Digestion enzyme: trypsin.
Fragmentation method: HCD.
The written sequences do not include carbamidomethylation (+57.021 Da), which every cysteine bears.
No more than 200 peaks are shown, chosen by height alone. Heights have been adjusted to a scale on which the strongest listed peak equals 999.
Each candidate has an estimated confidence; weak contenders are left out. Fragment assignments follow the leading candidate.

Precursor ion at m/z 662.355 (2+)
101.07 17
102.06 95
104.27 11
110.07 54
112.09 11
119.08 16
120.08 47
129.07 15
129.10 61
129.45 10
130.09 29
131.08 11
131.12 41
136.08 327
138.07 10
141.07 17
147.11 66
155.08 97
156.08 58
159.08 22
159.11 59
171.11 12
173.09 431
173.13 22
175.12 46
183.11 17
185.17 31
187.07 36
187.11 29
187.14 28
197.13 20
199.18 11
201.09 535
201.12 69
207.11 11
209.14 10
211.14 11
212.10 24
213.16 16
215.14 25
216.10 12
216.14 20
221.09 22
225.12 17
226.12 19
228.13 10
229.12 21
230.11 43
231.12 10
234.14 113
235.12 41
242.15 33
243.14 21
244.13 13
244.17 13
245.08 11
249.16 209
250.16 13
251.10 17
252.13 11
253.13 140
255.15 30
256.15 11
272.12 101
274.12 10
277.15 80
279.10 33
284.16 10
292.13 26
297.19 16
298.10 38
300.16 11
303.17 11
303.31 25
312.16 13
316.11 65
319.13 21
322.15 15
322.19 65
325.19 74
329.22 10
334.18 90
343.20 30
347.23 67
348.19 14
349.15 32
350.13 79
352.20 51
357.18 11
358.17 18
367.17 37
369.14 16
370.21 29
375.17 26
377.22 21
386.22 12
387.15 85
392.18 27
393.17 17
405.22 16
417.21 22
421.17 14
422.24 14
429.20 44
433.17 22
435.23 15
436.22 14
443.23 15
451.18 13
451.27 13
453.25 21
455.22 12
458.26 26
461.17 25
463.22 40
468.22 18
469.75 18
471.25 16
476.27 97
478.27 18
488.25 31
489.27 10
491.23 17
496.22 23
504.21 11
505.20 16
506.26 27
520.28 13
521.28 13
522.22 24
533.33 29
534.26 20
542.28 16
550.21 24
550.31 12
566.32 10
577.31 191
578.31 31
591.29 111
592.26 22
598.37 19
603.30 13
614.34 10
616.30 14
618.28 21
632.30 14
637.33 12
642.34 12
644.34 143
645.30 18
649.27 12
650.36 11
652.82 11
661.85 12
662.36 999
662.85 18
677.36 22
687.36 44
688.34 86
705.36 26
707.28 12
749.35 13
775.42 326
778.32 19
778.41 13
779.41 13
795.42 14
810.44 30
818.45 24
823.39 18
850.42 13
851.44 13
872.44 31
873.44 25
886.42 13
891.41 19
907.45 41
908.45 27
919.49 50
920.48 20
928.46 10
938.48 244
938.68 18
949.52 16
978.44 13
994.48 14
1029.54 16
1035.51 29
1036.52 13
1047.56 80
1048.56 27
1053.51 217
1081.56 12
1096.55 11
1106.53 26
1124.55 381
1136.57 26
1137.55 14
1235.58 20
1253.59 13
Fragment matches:
  101.07 immonium Q
  110.07 immonium H
  136.08 immonium Y
  138.07 y1-H2O
  156.08 y1
  212.10 int. GAT-H2O
  230.11 int. GAT
  231.12 int. GAT isotope
  235.12 y2-H2O
  249.16 a2
  250.16 a2 isotope
  253.13 y2
  277.15 b2
  292.13 int. YGA
  325.19 int. PLN
  334.18 b3
  343.20 int. TIQ
  367.17 y3
  377.22 a4
  393.17 int. YGAT
  405.22 b4
  422.24 int. PLNP
  453.25 int. QPLN
  478.27 a5
  488.25 b5-H2O
  506.26 b5
  577.31 y5
  578.31 y5 isotope
  662.36 precursor++
  688.34 y6-NH3
  705.36 y6
  818.45 y7
  919.49 y8
  1029.54 y10-H2O
  1047.56 y10
  1048.56 y10 isotope
Assignment: LYGATIQPLNPH
Reliability: confident, 99%
Close rivals: none in contention
PTMs: none
Elemental formula: C61H94N16O17
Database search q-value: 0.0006